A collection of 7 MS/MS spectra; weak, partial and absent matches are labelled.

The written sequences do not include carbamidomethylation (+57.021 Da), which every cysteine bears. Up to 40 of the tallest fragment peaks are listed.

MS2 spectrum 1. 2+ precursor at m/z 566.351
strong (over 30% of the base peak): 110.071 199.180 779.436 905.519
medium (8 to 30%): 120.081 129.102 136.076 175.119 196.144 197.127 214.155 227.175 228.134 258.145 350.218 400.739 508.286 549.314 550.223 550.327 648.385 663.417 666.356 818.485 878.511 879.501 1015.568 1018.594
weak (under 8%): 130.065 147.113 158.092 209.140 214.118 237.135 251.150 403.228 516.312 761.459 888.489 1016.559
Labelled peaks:
- 175.119: y1+
- 549.314: y4+
- 648.385: y5+
- 761.459: y6+
- 818.485: y7+
- 905.519: y8+
- 1018.594: y9+
- 227.175: b2+
- 158.092: y1-NH3+
- 888.489: y8-NH3+
- 199.180: a2+
- 214.118: internal VN
- 228.134: internal NI
- 258.145: internal LSG
- 120.081: immonium F
Candidate: ILSGLVNIFR
Match confidence: 99%
PTMs: none

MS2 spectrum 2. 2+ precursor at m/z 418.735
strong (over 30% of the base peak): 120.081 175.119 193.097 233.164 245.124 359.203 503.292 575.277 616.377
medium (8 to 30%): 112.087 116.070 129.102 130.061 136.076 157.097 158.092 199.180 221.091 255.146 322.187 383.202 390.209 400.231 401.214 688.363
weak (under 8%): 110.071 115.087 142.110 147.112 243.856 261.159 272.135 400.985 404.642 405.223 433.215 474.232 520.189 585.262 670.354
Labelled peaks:
- 175.119: y1+
- 390.209: y3+
- 503.292: y4+
- 616.377: y5+
- 221.091: b2+
- 158.092: y1-NH3+
- 272.135: y2-NH3+
- 193.097: a2+
- 112.087: immonium R-NH3
- 136.076: immonium Y
Candidate: GYILTNR
Match confidence: 45%
Other contenders: GYIITNR 45%
I/L variants: identical fragment masses.

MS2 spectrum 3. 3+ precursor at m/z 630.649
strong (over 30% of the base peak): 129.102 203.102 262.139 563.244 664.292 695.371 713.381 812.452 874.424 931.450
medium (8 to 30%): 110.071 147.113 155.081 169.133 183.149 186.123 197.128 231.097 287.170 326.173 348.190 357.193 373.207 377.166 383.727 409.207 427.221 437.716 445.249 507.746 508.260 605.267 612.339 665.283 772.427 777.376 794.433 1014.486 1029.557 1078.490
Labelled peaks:
- 147.113: y1+
- 262.139: y2+
- 377.166: y3+
- 563.244: y4+
- 664.292: y5+
- 777.376: y6+
- 874.424: y7+
- 437.716: y7++
- 931.450: y8+
- 1078.490: y9+
- 287.170: b3+
- 612.339: b6+
- 713.381: b7+
- 357.193: b7++
- 812.452: b8+
- 129.102: y1-H2O+
- 1014.486: y9-CH4SO+
- 695.371: b7-H2O+
- 348.190: b7-H2O++
- 794.433: b8-H2O+
- 155.081: internal GP
- 169.133: internal PV-CO
- 186.123: internal GK
- 197.128: internal PV
- 203.102: internal ET-CO
- 231.097: internal ET
- 427.221: internal PVET
Candidate: TGKPVETVM[+15.9949]GPLTWDDK
Match confidence: 99%
PTMs: oxidation on M9

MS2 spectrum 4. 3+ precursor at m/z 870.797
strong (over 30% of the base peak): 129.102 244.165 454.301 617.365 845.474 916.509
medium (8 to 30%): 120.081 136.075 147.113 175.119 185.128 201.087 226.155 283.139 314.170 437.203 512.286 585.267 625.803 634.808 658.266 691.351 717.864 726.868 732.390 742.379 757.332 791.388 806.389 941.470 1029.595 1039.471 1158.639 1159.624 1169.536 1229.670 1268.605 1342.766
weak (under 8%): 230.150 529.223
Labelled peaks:
- 147.113: y1+
- 244.165: y2+
- 454.301: y4+
- 617.365: y5+
- 732.390: y6+
- 845.474: y7+
- 916.509: y8+
- 1029.595: y9+
- 1158.639: y10+
- 1229.670: y11+
- 1342.766: y12+
- 230.150: b2+
- 512.286: b6+
- 1169.536: b12+
- 585.267: b12++
- 1268.605: b13+
- 634.808: b13++
- 691.351: b14++
- 726.868: b15++
- 791.388: b16++
- 129.102: y1-H2O+
- 226.155: y2-H2O+
- 625.803: b13-H2O++
- 717.864: b15-H2O++
- 185.128: internal LA
- 201.087: internal AE
- 283.139: internal PGGA
- 314.170: internal LAE
- 529.223: internal PSTNE
- 658.266: internal PSTNEE
- 136.075: immonium Y
Candidate: KTPGGAPSTNEEVLAELALDYPLPK
Match confidence: 99%
PTMs: none

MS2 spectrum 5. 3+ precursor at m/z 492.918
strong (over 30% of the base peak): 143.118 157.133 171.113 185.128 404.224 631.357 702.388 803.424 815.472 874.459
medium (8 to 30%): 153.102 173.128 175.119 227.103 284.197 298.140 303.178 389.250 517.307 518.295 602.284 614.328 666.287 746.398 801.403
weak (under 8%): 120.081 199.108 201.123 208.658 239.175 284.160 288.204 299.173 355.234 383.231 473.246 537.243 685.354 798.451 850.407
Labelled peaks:
- 175.119: y1+
- 537.243: y4+
- 666.287: y5+
- 850.407: y7+
- 201.123: b2+
- 473.246: y4-CH4SO+
- 602.284: y5-CH4SO+
- 284.160: b3-H2O+
- 383.231: b4-H2O+
- 173.128: a2+
Candidate: ISTVPEAIEM[+15.9949]QSR
Match confidence: 90%
PTMs: oxidation on M10

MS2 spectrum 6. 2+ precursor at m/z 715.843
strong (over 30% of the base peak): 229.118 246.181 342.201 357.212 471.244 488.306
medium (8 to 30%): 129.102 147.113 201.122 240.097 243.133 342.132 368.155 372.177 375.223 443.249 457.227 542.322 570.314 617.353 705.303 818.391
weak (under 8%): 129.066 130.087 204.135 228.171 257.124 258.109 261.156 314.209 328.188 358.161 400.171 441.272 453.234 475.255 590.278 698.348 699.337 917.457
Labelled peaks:
- 147.113: y1+
- 204.135: y2+
- 475.255: y5+
- 590.278: y6+
- 705.303: y7+
- 818.391: y8+
- 917.457: y9+
- 258.109: b2+
- 129.102: y1-H2O+
- 130.087: y1-NH3+
- 240.097: b2-H2O+
- 368.155: b3-H2O+
Candidate: EQQQVLDDAAEGK
Match confidence: 90%
PTMs: none

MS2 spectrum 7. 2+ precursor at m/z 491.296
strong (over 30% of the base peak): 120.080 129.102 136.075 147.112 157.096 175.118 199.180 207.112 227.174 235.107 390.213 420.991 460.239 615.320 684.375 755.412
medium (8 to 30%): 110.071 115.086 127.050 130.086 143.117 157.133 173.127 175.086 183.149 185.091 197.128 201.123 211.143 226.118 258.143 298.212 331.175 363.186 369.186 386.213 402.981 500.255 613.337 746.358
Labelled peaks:
- 175.118: y1+
- 386.213: y3+
- 500.255: y4+
- 613.337: y5+
- 684.375: y6+
- 755.412: y7+
- 227.174: b2+
- 298.212: b3+
- 369.186: y3-NH3+
- 199.180: a2+
Candidate: LLAALNPNR
Match confidence: 99%
PTMs: none

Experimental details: The protease used was trypsin. Which instrument and fragmentation? Q Exactive and HCD.